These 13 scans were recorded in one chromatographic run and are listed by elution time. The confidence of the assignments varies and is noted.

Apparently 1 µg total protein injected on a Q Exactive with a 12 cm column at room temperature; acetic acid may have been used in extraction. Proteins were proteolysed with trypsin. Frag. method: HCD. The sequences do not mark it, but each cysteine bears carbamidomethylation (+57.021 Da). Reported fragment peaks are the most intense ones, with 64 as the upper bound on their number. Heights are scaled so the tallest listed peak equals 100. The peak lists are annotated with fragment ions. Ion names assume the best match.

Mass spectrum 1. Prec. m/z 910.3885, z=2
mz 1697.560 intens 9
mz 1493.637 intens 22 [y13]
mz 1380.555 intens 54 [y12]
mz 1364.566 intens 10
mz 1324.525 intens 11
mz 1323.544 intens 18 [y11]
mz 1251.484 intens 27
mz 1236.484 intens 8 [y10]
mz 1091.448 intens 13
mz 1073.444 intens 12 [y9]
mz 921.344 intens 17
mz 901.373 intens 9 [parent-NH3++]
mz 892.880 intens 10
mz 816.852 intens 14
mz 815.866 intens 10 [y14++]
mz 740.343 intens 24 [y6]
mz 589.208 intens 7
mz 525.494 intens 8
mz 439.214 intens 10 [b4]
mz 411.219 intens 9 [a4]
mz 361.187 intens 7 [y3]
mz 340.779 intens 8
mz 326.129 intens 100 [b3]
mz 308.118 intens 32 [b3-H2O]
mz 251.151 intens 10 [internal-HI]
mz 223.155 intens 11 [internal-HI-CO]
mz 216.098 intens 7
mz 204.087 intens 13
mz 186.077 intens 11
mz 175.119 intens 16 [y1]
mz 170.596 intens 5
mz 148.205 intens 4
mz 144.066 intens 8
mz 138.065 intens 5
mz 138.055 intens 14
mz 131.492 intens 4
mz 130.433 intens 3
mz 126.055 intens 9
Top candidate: GMHIGSYSMDQHNGER isolated at M+1 (prob. 0.99)

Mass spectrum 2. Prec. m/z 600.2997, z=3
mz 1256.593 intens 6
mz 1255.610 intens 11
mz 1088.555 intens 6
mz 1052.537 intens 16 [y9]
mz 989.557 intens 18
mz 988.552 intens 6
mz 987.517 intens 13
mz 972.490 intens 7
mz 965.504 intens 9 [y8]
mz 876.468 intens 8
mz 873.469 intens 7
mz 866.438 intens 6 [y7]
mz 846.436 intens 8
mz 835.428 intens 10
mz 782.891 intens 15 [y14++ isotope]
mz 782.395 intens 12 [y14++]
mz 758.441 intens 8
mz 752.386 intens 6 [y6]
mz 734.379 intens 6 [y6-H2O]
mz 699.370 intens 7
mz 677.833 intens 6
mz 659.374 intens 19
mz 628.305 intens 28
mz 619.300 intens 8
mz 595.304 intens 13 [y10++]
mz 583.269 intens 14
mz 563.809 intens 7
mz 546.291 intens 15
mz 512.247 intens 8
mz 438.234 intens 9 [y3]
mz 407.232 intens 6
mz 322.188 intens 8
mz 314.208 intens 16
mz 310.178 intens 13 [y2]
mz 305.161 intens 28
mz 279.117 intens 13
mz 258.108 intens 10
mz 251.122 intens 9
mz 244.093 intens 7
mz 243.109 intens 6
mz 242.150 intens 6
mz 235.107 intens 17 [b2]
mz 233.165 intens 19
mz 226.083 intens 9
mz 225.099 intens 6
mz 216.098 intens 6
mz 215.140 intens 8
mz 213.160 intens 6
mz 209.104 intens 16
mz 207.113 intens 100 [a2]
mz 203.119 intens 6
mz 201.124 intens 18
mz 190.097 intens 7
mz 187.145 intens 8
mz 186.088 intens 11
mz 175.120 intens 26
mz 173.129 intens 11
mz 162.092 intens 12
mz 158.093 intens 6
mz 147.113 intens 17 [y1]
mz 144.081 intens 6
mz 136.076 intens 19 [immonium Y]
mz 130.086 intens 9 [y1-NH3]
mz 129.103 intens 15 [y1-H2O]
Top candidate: SFSTSVHSVNTNVQYK isolated at M+1 (prob. 0.99)

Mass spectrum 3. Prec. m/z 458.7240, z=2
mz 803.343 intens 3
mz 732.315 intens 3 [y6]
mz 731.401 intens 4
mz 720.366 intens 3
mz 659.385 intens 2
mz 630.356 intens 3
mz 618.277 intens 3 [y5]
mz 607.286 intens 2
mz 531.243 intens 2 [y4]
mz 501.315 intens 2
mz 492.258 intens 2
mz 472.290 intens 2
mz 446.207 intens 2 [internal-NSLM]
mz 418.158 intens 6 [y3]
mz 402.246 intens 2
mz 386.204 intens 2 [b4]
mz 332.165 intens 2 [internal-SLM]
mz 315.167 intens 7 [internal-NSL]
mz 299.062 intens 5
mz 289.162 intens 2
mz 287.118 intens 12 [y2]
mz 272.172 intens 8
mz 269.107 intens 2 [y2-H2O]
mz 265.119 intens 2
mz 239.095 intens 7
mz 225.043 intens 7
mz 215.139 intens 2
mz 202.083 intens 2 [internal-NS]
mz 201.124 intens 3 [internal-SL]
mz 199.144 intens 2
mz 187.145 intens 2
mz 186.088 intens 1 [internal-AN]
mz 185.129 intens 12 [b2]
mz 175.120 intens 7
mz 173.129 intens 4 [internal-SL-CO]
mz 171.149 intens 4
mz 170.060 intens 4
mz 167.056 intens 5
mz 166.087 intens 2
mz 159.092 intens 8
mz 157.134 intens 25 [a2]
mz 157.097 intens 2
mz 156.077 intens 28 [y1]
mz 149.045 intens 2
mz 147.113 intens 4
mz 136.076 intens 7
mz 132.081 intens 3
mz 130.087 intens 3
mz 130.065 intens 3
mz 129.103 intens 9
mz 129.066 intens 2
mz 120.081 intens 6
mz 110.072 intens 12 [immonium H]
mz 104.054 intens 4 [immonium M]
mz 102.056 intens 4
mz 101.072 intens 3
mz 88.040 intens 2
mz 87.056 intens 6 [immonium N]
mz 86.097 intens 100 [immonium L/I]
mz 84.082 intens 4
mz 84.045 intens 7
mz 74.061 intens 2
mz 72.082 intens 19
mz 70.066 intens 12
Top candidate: LANSLMMH (prob. 0.99)

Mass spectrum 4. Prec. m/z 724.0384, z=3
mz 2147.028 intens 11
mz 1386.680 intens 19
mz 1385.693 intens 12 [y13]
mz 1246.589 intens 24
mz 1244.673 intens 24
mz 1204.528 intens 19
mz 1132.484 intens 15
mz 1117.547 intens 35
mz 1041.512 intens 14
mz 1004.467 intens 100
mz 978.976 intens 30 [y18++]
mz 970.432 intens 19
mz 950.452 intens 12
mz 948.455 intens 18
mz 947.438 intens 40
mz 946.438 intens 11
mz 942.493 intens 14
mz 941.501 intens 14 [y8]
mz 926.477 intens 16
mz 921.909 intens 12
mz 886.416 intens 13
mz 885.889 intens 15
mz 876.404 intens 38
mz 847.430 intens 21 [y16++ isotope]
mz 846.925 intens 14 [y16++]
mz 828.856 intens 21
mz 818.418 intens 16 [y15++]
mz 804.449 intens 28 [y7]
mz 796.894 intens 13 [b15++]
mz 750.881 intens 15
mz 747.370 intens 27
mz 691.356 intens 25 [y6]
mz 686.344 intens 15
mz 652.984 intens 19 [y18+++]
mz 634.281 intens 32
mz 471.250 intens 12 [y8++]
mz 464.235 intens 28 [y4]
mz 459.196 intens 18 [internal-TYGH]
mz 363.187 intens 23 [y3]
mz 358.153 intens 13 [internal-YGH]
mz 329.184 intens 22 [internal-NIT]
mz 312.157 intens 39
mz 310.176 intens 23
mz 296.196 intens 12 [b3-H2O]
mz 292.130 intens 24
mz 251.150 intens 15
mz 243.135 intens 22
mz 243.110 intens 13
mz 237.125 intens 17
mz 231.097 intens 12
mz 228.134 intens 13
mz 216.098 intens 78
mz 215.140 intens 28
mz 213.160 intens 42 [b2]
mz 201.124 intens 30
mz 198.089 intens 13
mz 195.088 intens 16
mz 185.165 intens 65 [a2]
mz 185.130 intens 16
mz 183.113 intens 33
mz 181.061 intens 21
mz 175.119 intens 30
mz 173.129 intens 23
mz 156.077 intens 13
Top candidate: IVTYGHLGDGNTHLNITSEK isolated at M+1 (prob. 0.99)

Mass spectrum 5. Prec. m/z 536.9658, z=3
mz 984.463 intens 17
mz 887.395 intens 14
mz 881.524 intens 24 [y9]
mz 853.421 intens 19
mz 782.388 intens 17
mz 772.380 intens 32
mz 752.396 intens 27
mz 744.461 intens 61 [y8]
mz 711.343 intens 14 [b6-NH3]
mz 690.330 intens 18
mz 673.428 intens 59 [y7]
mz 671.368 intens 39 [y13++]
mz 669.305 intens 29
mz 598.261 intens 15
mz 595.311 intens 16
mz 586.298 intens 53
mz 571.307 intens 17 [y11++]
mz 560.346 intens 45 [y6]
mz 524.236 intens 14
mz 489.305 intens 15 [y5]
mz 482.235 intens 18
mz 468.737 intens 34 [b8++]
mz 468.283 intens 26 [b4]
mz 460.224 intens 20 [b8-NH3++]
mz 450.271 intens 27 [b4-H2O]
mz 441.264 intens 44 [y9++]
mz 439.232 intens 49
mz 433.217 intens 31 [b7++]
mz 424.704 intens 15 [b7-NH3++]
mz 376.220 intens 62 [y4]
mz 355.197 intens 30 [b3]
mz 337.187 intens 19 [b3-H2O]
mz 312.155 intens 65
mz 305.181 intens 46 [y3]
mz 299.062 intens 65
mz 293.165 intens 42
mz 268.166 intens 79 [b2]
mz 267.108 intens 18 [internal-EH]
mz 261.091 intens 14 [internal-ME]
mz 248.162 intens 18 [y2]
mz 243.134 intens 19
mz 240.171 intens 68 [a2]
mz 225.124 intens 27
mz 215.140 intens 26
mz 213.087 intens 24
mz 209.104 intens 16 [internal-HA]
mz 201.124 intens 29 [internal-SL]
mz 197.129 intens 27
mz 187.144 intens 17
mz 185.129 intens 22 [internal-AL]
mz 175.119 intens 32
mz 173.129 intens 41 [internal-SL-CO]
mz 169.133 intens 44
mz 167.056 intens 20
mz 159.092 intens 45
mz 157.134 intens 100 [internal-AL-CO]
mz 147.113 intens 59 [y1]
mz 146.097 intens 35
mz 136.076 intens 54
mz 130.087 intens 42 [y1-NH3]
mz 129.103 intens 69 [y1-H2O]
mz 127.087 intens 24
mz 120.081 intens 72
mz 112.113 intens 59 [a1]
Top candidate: (+26.02)-IQSLMEHALAIAGTK (prob. 0.85)

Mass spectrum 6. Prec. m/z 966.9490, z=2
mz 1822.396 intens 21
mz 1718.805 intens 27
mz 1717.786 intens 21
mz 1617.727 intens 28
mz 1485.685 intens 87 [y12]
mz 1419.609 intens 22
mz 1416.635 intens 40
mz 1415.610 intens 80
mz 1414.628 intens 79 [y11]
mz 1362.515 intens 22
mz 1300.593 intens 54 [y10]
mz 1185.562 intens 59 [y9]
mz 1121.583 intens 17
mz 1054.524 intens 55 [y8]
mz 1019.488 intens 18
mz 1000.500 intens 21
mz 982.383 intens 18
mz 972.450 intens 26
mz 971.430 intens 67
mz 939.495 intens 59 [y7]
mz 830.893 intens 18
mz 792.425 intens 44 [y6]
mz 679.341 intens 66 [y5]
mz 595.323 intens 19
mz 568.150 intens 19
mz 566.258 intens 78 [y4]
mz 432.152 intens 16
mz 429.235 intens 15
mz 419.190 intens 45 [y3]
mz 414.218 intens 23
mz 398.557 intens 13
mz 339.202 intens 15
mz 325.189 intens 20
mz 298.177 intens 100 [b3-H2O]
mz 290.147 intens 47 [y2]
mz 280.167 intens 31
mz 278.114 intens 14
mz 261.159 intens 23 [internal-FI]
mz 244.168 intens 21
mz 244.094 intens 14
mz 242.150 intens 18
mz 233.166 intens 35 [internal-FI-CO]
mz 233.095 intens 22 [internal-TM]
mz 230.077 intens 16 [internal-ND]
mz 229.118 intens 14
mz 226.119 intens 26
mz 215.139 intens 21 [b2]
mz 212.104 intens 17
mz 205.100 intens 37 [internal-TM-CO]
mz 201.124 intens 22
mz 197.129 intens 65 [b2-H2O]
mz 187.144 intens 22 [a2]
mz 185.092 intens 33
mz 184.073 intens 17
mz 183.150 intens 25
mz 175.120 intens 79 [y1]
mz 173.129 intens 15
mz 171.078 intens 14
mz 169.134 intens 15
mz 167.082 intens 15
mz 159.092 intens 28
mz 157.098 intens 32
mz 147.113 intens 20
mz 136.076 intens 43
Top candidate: LTTMANDMDFIIFEDR isolated at M+1 (prob. 0.99)

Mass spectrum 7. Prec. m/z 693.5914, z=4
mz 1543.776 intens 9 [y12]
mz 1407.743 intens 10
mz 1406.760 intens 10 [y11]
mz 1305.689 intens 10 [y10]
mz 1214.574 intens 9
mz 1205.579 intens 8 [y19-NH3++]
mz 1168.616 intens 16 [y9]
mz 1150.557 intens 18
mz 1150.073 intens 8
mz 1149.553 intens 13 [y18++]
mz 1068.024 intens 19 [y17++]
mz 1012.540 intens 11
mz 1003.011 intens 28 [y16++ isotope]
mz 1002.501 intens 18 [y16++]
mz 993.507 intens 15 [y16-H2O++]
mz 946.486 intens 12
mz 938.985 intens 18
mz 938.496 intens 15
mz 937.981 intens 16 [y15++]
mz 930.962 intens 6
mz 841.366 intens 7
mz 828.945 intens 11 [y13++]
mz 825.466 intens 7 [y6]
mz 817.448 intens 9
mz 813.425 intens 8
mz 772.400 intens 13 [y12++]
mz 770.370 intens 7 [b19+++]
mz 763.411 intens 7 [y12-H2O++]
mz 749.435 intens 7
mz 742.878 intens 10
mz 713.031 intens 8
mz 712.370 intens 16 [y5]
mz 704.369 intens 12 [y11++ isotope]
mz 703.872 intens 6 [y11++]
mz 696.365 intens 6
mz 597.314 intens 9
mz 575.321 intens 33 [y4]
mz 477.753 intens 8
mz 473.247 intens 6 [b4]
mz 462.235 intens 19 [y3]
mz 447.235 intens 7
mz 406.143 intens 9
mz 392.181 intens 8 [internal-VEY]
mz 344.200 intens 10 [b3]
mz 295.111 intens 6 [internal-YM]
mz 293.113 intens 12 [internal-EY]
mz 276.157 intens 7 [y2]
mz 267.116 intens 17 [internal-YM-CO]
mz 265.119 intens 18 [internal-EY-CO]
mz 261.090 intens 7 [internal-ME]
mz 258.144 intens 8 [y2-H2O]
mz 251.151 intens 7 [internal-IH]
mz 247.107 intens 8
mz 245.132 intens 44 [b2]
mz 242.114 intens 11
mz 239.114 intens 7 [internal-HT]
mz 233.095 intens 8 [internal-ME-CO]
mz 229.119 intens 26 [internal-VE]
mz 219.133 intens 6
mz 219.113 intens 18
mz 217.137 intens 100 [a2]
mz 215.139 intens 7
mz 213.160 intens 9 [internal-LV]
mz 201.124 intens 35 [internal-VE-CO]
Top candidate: MLVEYMESMIHTHTELLHLWEK isolated at M+1 (prob. 0.99)

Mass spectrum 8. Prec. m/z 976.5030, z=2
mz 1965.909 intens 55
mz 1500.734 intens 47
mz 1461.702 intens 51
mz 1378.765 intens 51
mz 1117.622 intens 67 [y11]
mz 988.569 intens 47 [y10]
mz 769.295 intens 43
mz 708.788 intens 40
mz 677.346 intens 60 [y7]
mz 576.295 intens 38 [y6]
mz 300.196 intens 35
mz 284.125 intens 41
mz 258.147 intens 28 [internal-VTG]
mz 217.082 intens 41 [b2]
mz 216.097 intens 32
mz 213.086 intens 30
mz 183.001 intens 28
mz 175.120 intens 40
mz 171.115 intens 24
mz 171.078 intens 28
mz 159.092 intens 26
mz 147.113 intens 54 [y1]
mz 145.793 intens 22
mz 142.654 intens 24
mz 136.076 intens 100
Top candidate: SEN(+0.98)GSVFLEVIVTGADVSK (prob. 0.80); or SENGSVFLEVIVTGADVSK isolated at M+1 (prob. 0.10)

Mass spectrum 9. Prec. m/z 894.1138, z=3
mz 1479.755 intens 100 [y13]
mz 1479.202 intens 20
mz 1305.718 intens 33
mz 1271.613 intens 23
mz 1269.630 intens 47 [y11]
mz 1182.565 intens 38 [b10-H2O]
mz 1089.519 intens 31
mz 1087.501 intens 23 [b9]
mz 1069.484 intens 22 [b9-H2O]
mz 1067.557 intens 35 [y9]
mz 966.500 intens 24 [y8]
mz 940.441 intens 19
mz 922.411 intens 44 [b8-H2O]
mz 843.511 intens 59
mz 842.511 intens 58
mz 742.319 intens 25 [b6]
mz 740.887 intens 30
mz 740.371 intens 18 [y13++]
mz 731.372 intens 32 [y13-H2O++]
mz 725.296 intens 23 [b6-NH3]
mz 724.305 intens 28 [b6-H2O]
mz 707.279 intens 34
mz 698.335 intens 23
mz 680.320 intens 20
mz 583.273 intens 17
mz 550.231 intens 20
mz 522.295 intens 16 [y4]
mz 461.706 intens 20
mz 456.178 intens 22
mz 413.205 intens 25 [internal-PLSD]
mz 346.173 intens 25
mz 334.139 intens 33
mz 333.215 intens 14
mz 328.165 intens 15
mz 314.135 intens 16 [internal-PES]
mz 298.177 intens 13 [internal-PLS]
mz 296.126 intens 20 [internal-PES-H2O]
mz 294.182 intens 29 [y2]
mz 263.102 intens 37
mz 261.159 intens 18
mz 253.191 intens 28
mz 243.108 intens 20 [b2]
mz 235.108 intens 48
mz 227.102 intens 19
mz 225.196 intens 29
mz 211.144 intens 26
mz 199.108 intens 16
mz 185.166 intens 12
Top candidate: QNPESWPTFLPLSDTTTLEEVFK isolated at M+1 (prob. 0.90)

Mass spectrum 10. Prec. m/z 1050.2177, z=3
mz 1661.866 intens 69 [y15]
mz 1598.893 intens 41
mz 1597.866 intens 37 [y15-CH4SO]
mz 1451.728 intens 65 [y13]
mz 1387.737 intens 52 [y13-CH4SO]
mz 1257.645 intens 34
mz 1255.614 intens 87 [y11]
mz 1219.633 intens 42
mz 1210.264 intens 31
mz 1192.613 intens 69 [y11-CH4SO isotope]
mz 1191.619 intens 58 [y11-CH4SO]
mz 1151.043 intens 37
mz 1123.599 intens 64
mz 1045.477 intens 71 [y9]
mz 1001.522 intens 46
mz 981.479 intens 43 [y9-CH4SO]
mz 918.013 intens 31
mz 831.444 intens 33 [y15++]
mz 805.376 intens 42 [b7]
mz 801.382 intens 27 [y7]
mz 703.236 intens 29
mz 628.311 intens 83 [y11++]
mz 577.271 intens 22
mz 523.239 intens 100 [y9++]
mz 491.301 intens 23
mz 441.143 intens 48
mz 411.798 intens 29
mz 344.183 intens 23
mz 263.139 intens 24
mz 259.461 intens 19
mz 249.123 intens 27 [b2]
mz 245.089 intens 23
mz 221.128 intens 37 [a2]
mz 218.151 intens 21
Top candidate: FTNEVDVGQIGINVPIPVPLPM(+15.99)FSFTGSR isolated at M+1 (prob. 0.80); or FTNEVDVGQIGINVPIPVPLP(+15.99)MFSFTGSR isolated at M+1 (prob. 0.05)

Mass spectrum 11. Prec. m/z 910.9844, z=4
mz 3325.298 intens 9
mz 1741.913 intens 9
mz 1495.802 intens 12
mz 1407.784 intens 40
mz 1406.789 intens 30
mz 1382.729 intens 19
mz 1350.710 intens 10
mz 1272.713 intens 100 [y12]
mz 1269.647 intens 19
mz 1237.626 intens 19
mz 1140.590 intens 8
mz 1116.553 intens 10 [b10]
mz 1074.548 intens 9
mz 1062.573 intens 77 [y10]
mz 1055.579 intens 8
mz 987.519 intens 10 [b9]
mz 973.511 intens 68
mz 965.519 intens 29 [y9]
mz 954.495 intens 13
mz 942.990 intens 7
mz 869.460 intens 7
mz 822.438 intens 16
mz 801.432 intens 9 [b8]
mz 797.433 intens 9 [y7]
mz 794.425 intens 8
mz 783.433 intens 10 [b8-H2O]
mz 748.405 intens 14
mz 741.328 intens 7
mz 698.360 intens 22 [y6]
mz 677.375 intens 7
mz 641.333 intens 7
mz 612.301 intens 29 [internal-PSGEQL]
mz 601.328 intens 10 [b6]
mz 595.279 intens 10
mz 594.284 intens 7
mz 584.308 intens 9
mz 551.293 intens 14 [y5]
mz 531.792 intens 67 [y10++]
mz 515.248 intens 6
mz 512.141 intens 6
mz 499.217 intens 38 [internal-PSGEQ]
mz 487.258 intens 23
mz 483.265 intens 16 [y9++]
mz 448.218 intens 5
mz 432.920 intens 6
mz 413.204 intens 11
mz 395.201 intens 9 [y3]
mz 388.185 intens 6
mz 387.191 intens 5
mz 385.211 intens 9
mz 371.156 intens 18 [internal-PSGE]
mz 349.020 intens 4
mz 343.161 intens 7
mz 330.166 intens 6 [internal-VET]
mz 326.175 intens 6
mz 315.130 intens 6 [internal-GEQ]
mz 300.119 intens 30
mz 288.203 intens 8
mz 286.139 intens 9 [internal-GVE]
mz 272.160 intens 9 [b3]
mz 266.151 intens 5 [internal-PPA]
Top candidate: TLGVETSLWELGQQTLPSGEQLPLPPAVFGVYGR isolated at M+1 (prob. 0.55); or TLGVETSLWELGQQTLPSGEQ(+0.98)LPLPPAVFGVYGR (prob. 0.30)

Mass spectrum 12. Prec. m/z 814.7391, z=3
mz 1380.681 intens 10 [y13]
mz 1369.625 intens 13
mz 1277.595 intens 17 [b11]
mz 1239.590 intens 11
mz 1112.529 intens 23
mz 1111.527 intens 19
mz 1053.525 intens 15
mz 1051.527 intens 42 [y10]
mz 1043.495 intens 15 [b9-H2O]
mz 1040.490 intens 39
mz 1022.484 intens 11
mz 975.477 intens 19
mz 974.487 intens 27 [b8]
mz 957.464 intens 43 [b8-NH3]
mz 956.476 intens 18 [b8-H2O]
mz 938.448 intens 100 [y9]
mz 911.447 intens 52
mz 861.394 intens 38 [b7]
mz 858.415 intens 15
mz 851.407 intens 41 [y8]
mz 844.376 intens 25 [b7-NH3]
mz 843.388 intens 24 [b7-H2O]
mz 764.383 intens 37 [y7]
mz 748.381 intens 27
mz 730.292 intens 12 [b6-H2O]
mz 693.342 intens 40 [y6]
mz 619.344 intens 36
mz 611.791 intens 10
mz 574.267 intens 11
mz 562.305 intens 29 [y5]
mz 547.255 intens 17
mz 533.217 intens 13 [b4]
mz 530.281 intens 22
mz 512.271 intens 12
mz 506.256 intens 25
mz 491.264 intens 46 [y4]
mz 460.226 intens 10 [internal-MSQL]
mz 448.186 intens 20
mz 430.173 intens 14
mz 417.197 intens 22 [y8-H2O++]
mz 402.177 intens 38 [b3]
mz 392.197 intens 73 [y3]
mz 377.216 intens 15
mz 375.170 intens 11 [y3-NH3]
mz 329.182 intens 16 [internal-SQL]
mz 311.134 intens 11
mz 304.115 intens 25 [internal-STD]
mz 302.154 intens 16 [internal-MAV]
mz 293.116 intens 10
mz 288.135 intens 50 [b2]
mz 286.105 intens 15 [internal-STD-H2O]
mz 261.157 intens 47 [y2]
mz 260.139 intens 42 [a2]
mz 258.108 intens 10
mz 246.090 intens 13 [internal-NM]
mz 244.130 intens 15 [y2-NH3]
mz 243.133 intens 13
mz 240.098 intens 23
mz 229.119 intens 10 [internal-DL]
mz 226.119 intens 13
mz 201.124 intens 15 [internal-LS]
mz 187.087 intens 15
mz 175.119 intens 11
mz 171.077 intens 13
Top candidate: TWNMSQLLSTDLLSSAMAVMNK isolated at M+1 (prob. 0.99)

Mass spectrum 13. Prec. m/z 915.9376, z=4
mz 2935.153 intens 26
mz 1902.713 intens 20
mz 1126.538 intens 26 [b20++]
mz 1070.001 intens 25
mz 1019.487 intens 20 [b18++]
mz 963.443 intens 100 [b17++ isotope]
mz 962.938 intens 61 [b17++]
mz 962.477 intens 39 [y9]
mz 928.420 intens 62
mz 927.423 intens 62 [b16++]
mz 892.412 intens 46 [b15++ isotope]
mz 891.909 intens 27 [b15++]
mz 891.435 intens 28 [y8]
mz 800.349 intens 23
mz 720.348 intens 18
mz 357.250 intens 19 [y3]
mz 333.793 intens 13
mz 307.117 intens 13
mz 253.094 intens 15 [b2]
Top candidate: DHSELINEDMREELAAAIVDEMSVAMNGMTIPK isolated at M+1 (prob. 0.90)